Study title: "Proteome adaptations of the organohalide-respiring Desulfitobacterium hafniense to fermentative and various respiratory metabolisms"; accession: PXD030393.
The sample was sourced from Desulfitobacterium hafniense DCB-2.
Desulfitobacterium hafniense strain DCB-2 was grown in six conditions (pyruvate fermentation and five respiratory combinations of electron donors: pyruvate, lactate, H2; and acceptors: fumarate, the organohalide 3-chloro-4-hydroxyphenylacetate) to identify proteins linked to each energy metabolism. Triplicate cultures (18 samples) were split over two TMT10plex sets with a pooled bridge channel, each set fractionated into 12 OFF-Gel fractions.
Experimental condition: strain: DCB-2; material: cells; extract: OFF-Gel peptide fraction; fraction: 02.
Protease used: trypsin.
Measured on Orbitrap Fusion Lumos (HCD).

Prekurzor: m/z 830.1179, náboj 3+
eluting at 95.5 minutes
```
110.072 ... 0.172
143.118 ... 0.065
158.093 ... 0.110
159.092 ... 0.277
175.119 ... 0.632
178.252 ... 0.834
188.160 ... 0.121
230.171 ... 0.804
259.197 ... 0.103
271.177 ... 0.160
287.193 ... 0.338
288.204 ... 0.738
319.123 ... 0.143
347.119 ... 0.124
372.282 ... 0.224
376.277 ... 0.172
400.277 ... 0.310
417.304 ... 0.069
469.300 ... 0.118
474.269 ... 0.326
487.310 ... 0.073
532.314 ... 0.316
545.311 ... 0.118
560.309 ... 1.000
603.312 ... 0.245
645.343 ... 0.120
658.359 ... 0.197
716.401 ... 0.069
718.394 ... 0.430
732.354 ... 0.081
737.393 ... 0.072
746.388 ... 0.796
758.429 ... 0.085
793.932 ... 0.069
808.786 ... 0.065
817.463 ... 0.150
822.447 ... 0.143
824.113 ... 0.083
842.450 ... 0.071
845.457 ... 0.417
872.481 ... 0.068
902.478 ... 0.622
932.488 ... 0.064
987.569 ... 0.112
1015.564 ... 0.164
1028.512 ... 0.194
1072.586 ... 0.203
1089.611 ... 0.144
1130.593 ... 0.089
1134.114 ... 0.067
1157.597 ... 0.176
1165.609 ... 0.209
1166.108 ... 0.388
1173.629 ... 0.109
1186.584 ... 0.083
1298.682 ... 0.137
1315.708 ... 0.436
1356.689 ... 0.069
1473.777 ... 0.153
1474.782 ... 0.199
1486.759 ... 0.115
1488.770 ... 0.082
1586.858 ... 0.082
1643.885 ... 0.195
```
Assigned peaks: y1 at 175.12; y2 at 288.20; y4 at 474.27; y5 at 603.31; y6 at 732.35; y7 at 1089.61; y7^2+ at 545.31; y9 at 1315.71; y9^2+ at 658.36; y11 at 1473.78; y11^2+ at 737.39; y12 at 1586.86; y12^2+ at 793.93; y13 at 1643.89; y13^2+ at 822.45; b1 at 287.19; b2 at 400.28; b3 at 560.31; b4 at 746.39; b5 at 845.46; b6 at 902.48; b7 at 1015.56; b8 at 1072.59; b9 at 1173.63; y1-17 at 158.09; y2-17 at 271.18; y9-17 at 1298.68; a1 at 259.20; a2 at 372.28; a3 at 532.31; a4 at 718.39; a5 at 817.46; a7 at 987.57; p-18^3+ at 824.11; C(cam)W-28 internal at 319.12; C(cam)W internal at 347.12; EK(tmt)-18 internal at 469.30; EK(tmt) internal at 487.31; PEK(tmt)EE internal at 842.45; Imm-W at 159.09; tag ion at 230.17; y11 M+1 at 1474.78
Best candidate: (tmt)-GLC(cam)WVGLGTPEK(tmt)EEGELR [secure]
Modifications: a TMT 6/10/11-plex tag on the N-terminus, carbamidomethylation on C3 and a TMT 6/10/11-plex tag on K12
Error: +4.9 ppm
Taxon: Desulfitobacterium hafniense
Stretches of unproven order: P10-E11, G15-E16